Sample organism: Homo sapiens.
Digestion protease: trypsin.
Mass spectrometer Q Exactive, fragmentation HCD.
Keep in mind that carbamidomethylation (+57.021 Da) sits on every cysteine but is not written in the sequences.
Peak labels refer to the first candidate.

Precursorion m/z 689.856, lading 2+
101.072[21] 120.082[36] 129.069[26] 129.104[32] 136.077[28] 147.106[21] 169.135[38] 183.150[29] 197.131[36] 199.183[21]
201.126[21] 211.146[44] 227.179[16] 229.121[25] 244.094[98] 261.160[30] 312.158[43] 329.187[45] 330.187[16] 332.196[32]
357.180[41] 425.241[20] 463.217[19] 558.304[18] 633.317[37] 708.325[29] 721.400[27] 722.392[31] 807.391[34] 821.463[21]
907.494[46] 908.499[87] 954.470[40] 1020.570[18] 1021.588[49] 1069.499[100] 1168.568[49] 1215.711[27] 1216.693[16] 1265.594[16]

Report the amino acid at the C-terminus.
The residue is arginine (R).

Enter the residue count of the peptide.
Residue count: 11.

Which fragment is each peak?
  708.325 y5+
  807.391 y6+
  954.470 y7+
  1069.499 y8+
  1168.568 y9+
  1265.594 y10+
  633.317 y10++
  211.146 b2+
  425.241 b4+
  183.150 a2+
  312.158 int. PVD
  120.082 imm. F

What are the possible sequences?
1. LPVDFVECLMR	confident

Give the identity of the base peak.
The ion at m/z 1069.499 is y8+, corresponding to the last 8 residues (DFVECLMR), charge 1+.